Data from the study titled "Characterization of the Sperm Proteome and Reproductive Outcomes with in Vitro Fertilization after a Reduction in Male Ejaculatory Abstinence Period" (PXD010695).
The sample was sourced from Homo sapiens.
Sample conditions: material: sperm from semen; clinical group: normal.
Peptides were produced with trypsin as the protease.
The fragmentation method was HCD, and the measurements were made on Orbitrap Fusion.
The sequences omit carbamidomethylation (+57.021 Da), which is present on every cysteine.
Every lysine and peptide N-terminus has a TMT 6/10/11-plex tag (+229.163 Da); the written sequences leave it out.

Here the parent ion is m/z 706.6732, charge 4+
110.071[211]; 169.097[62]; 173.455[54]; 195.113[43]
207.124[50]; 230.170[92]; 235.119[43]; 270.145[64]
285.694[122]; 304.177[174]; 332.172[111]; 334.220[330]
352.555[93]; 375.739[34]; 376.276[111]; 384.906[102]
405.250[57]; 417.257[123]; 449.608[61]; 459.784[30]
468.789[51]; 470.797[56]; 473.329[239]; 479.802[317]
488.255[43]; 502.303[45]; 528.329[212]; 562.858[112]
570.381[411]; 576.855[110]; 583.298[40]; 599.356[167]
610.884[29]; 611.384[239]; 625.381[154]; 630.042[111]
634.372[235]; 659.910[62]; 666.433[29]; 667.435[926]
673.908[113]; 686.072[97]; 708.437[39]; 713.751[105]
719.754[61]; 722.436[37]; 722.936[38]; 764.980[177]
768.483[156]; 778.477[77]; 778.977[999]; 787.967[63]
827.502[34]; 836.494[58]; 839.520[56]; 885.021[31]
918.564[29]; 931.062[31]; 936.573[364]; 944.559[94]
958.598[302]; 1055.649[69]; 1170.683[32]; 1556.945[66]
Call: EEIKPPPPPLPPHPATPPPK, probability 99%
PTMs: only the fixed ones
Molecular formula: C126[13C]12H218N27[15N]3O32
Error: -1.1 ppm
Bonds covered: 16 of 19
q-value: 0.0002
Organism: Homo sapiens
Measured neutral mass: 2822.664 Da
Stretches of unproven order: E1-E2, I3-K4, P12-H13
Assigned peaks: 110.071 immonium H, 169.097 int. PA, 195.113 int. PP, 207.124 int. PH-CO, 230.170 intact tag, 235.119 int. PH, 270.145 int. PAT, 285.694 y3^2, 332.172 int. PPH, 334.220 y4^2, 375.739 y5-H2O^2, 376.276 y1, 405.250 int. PPPL, 459.784 y7-H2O^2, 468.789 y7^2, 470.797 b4-H2O^2, 473.329 y2, 479.802 b4^2, 488.255 b2, 502.303 int. PPPPL, 528.329 b5^2, 570.381 y3, 576.855 b6^2, 599.356 int. PPPPPL, 625.381 b7^2, 630.042 b13^3, 634.372 y10^2, 667.435 y4, 673.908 b8^2, 686.072 b15^3, 719.754 b16^3, 722.436 b9^2, 722.936 b9^2 13C, 768.483 y5, 778.977 b10^2, 787.967 y13^2, 827.502 b11^2, 836.494 y14^2, 839.520 y6, 885.021 y15^2, 918.564 y7-H2O, 936.573 y7, 944.559 b13^2, 958.598 b4, 1055.649 b5, 1170.683 y9, 1556.945 b10